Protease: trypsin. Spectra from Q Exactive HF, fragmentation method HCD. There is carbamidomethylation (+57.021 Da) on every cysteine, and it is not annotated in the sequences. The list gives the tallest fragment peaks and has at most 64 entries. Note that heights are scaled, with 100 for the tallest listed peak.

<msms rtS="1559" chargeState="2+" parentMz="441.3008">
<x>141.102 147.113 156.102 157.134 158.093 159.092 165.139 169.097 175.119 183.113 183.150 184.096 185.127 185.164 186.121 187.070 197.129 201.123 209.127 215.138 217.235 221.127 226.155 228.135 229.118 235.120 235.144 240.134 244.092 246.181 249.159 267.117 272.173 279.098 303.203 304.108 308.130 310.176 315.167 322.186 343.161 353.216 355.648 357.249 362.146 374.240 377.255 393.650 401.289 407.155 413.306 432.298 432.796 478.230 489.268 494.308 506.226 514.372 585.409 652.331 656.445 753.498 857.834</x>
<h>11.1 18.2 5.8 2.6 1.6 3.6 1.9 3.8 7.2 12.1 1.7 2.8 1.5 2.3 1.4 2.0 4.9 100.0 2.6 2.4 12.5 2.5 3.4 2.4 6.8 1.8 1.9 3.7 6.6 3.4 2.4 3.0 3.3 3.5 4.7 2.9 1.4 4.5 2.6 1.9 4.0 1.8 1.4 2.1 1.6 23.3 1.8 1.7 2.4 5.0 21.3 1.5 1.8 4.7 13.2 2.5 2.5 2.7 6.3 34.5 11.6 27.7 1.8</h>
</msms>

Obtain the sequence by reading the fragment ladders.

At charge 2+, a precursor m/z of 441.3008 gives a neutral mass of 880.587 Da.

From a start of water plus a proton (19.018), the y ions read from the C-terminal end:
y1 175.119: +156.101 = R
y3 401.289: +226.170 = a mass that would fit L/I + L/I
y4 514.372: +113.083 = L/I
y5 585.409: +71.037 = A
y6 656.445: +71.036 = A
y7 753.498: +97.053 = P
Final y -> MH+: 128.10 = K

What the steps support is KPAAL[226.170 Da]R; they leave the rest open. L stands for leucine or isoleucine, which have the same mass.

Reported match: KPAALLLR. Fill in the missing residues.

- LL: calculated 226.168, observed 226.170
The whole peptide comes to 880.586 Da, against 880.587 measured.

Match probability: 0.99
Ion assignments: y7 at 753.498, y6 at 656.445, y1 at 175.119, y5 at 585.409, b2 at 226.155, y4 at 514.372, b2-NH3 at 209.127, y3 at 401.289, y7(2+) at 377.255, y1-NH3 at 158.093, prec-H2O(2+) at 432.298